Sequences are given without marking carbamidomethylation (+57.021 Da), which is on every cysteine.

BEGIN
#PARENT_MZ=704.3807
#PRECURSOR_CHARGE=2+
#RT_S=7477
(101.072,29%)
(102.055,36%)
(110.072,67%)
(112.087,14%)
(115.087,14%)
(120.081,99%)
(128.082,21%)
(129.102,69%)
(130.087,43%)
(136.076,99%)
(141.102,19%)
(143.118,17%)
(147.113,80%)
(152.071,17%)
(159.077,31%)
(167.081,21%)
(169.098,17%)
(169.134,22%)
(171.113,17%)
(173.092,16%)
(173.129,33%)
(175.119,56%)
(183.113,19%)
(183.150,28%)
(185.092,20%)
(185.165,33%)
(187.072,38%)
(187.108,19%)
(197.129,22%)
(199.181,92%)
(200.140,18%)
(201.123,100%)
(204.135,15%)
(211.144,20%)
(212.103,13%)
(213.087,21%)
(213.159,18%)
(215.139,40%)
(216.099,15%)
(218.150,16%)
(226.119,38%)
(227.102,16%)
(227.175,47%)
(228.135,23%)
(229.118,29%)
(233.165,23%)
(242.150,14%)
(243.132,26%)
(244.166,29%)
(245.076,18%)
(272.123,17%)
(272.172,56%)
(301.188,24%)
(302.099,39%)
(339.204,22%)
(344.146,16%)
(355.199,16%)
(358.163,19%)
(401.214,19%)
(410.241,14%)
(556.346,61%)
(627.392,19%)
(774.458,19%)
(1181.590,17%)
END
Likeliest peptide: ILEDYFAPQIAK
ID confidence: 0.99
Mods: none; Calculated mass: 1406.7446 Da; Error: +1.6 ppm; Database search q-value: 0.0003; Protein match: Long-chain-fatty-acid--CoA ligase (acs-3, O44560); Position in protein: 634-645; Taxon: Caenorhabditis elegans; Order not fixed by the main ion series: E3-Y5, P8-I10
Fragment matches:
Q immonium 101.072
E immonium 102.055
F immonium 120.081
y(1)-H2O+ 129.102
y(1)-NH3+ 130.087
Y immonium 136.076
y(1)+ 147.113
a(2)+ 199.181
y(2)-H2O+ 200.140
y(2)-NH3+ 201.123
y(2)+ 218.150
b(2)+ 227.175
int(PQI) 339.204
int(LED) 358.163
int(APQI) 410.241
y(5)+ 556.346
y(6)+ 627.392
y(7)+ 774.458
y(10)+ 1181.590

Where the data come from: The study covers Caenorhabditis elegans and Homo sapiens. Digest: trypsin. Spectra from Q Exactive HF, fragmentation method HCD.